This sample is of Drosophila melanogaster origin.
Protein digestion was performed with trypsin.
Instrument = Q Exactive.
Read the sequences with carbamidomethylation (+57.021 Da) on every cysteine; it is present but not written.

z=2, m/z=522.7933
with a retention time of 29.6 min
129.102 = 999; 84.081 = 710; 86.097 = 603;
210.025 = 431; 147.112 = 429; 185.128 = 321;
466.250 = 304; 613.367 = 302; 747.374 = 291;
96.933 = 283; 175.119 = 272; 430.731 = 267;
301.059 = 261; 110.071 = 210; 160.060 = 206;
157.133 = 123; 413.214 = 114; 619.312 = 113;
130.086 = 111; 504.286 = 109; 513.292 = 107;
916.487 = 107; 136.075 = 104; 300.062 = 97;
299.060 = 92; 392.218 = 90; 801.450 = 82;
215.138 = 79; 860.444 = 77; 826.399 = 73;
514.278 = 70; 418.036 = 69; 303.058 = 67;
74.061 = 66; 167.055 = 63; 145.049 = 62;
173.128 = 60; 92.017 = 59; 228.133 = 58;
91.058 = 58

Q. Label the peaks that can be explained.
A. 84.081 is imm K-17, 86.097 is imm L/I, 157.133 is a(2), 175.119 is y(1), 185.128 is b(2), 430.731 is y(7)^2, 466.250 is y(8)^2, 504.286 is y(4), 514.278 is prec-17^2, 619.312 is y(5), 747.374 is y(6), 860.444 is y(7)

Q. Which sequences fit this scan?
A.
#1 IALQDSNKR: 0.99

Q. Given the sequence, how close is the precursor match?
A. The theoretical value, m/z 522.7935, yields a relative error of -0.3 ppm.

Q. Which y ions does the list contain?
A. y1, y4, y5, y6, y7 and y8.

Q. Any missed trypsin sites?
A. 1 missed: after K8.